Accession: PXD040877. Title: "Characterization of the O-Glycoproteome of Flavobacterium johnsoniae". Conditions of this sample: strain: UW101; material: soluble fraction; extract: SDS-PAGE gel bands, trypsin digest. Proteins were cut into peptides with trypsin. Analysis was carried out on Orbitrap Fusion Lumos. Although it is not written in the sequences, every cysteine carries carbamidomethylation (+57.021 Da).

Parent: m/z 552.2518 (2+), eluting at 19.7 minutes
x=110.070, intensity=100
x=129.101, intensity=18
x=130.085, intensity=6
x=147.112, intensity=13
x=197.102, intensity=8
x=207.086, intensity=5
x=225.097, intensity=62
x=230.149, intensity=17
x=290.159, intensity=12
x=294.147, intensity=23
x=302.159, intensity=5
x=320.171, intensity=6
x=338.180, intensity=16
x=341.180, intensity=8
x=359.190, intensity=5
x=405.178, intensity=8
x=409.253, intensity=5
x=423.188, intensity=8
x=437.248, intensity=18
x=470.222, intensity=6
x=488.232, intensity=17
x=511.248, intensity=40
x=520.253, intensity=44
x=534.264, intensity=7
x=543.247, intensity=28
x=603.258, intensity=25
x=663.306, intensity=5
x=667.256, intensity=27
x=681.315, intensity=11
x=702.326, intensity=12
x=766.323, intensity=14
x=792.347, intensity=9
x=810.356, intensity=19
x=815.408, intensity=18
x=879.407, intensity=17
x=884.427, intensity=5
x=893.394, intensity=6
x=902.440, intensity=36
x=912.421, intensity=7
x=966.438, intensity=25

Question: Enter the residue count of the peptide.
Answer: 9 residues in total.

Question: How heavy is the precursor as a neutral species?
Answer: From (m/z − 1.00728) × 2 we get 1102.489 Da.

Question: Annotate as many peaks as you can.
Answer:
110.070  immonium H
129.101  y1-18
130.085  y1-17
147.112  y1
197.102  a2
207.086  b2-18
225.097  b2
230.149  y2-64
294.147  y2
320.171  b3-18
338.180  b3
359.190  y3-64
405.178  y3-18
409.253  a4
423.188  y3
437.248  b4
488.232  y4-64
520.253  prec-64^2
534.264  b5-18
543.247  prec-18^2
603.258  y5-64
663.306  b6-18
667.256  y5
681.315  b6
702.326  y6-64
766.323  y6
792.347  b7-18
810.356  b7
815.408  y7-64
879.407  y7
893.394  b8-64
902.440  y8-64
966.438  y8

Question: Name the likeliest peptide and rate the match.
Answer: HSLVN(deam)EEM(ox)K (prob. 95%)

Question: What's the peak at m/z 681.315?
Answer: Identity of m/z 681.315: b6 - the first 6 residues (HSLVNE), charge 1+.

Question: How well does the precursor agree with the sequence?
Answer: The deviation from the calculated m/z of 552.2555 is -6.7 ppm.

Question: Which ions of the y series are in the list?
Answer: y1, y2, y3, y5, y6, y7 and y8.

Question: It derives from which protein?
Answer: Citrate synthase (Fjoh_0367, A5FN11), residues 110 to 118.